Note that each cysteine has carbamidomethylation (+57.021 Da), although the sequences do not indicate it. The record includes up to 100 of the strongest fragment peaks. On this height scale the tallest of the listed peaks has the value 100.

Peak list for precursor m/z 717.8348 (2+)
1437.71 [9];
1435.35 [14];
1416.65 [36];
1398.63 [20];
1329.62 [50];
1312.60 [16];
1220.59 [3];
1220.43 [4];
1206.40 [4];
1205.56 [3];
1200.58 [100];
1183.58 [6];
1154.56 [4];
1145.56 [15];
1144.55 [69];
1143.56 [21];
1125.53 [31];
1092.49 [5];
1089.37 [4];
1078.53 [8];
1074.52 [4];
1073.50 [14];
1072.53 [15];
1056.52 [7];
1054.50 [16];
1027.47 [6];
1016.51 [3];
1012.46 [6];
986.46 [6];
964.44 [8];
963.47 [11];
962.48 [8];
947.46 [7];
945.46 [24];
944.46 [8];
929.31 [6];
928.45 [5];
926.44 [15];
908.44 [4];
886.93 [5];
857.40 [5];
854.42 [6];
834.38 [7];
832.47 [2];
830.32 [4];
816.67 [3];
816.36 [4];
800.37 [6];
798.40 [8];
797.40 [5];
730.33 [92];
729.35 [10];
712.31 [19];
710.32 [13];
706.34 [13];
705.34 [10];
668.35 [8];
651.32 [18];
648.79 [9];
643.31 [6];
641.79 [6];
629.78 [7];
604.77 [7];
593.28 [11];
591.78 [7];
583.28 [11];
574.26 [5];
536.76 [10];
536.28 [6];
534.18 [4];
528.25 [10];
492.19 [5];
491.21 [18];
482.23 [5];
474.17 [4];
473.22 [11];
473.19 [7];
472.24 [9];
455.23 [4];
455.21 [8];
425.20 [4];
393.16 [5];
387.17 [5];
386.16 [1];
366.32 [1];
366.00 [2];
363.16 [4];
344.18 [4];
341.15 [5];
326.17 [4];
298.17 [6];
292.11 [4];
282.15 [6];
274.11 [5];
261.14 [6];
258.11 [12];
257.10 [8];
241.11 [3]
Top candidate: ETIEQEK(hib)QAGES (strong, 90%)
Theoretical neutral mass: 1433.6522 Da
Matched intensity: 47%
Organism: Mus musculus
Precursor neutral mass: 1433.655 Da
Residues the ladder does not order: E1-I3
Annotation: {"b10+": 1200.58, "b6+": 730.33, "b11+": 1329.62, "b9-H2O+": 1125.53, "b9+": 1143.56, "b6-H2O+": 712.31, "y5+": 491.21, "b8-H2O+": 1054.50, "b11-NH3+": 1312.60, "b8+": 1072.53, "b7-H2O+": 926.44, "b5-H2O+": 583.28, "b4+": 473.22, "b8++": 536.76, "b8-NH3++": 528.25, "y6+": 705.34, "int. QEK(hib)": 472.24, "b4-H2O+": 455.21, "b7+": 944.46, "b10-H2O++": 591.78, "y7+": 834.38, "y5-NH3+": 474.17, "b3+": 344.18, "y7-H2O+": 816.36, "y4+": 363.16, "b3-H2O+": 326.17, "y3+": 292.11}

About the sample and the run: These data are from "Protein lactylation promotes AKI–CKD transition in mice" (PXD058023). Source organism: Mus musculus. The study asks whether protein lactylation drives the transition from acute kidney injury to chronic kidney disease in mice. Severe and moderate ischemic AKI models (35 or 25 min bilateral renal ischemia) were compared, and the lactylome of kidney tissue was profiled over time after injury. Recorded for this sample: material: kidney. The enzyme used for digestion was trypsin. These spectra were measured on timsTOF Pro. Multiply charged fragments may be listed at their singly charged m/z, since the data were charge-deconvoluted.